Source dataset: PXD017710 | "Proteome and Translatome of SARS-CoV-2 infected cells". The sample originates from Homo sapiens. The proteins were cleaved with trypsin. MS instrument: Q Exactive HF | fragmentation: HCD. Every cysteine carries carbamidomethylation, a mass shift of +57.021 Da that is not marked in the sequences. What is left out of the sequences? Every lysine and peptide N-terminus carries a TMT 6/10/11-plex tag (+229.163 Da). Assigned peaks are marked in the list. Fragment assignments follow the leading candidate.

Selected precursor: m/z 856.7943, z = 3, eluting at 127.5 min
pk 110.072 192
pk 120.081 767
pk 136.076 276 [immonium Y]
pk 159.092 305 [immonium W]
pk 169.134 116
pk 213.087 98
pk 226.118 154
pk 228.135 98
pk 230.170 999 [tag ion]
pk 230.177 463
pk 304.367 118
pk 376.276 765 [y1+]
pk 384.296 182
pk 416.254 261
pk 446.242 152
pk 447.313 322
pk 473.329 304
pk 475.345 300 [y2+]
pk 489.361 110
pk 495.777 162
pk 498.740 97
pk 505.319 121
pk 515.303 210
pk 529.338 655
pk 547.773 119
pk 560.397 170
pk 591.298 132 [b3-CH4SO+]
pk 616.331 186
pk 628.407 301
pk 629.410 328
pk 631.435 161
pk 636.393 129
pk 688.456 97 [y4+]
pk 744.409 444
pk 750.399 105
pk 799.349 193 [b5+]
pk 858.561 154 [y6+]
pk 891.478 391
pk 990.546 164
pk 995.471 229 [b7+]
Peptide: YM(ox)N(deam)SGPVVAMVWEGLNVVK (75%)
Neutral mass: 2567.361 Da